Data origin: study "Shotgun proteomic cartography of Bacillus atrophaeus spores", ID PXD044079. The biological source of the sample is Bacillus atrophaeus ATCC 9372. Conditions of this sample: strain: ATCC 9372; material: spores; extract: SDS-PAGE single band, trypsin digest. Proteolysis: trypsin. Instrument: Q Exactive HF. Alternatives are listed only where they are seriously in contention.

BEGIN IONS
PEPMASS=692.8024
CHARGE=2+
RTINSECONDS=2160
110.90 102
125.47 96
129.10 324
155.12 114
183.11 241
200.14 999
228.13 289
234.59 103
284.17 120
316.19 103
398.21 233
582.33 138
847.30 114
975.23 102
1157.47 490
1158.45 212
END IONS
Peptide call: NLDDDDDALNHK - strong
Modified residues: none; Theoretical neutral mass: 1383.5903 Da; Precursor mass error: -0.0 ppm; Explained intensity: 69%; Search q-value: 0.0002; Protein's organism: Bacillus atrophaeus
Marked peaks: 129.10: y1-H2O; 200.14: a2; 228.13: b2; 284.17: y2; 398.21: y3; 582.33: y5; 1157.47: y10